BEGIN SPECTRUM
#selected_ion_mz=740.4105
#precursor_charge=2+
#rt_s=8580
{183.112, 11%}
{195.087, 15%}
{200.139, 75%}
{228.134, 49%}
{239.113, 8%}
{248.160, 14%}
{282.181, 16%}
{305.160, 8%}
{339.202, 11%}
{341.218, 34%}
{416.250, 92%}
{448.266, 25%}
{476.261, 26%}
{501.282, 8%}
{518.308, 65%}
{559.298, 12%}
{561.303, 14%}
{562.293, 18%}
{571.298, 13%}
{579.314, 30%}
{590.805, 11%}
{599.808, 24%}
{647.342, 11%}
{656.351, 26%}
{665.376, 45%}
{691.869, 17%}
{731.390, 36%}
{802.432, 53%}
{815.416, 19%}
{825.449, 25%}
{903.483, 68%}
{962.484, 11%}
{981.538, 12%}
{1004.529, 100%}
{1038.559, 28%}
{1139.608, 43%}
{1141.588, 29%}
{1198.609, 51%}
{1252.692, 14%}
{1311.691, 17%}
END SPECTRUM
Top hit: NLLTGGVFVYPATK
Probability: 99%
Modifications: none
Elemental formula: C70H110N16O19
Precursor error: -4.6 ppm
Explained intensity: 36%
Backbone bonds with an ion: 8 of 13
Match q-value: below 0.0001
From protein: Fructose-1,6-bisphosphatase class 1 (fbp, Q8KFG8)
Protein positions: 253-266
Protein's organism: Chlorobaculum tepidum
Neutral mass: 1478.806 Da
Stretches of unproven order: N1-L2, G6-V7, F8-V9, P11-A12, T13-K14
Fragment matches: 248.160: y2 | 416.250: y4 | 579.314: y5 | 825.449: y7 | 981.538: y9 | 1038.559: y10 | 1139.608: y11 | 1252.692: y12 | 228.134: b2 | 341.218: b3 | 561.303: y5-H2O | 200.139: a2

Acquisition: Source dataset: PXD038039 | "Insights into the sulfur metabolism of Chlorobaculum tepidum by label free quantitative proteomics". Species: Chlorobaculum tepidum TLS. Sample conditions: material: whole cell lysate; time: 40 hours post incubation. Digested with trypsin. Fragmentation mode: HCD.